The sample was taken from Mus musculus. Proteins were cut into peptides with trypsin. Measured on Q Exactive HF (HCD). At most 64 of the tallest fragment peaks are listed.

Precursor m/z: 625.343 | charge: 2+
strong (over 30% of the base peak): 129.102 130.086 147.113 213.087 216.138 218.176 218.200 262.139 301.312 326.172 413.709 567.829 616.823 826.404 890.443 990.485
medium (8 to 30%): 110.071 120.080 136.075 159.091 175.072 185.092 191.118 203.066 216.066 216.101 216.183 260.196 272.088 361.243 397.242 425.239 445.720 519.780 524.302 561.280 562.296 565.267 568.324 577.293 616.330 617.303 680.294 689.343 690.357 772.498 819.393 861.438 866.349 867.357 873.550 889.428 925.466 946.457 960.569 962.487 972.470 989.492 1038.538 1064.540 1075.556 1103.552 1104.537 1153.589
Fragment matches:
* 147.113 = y1+ +K
* 260.196 = y2+ +L
* 361.243 = y3+ +T
* 772.498 = y7+
* 873.550 = y8+ +T
* 960.569 = y9+ +S
* 524.302 = y10++ +S
* 567.829 = y11++ +S
* 203.066 = b2+ +DS
* 889.428 = b9+
* 990.485 = b10+ +T
* 1103.552 = b11+ +L
* 129.102 = y1-H2O+
* 130.086 = y1-NH3+
* 272.088 = b3-H2O+
* 972.470 = b10-H2O+
* 175.072 = a2+
* 861.438 = a9+
* 962.487 = a10+
* 616.330 = parent-H2O++
* 616.823 = parent-NH3++
Putative peptide: DSSSTGRVVTLK
Confidence in the match: near certain, 99%
Monoisotopic mass: 1248.6674 Da
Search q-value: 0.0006
Order not shown by the fragments: G6-V9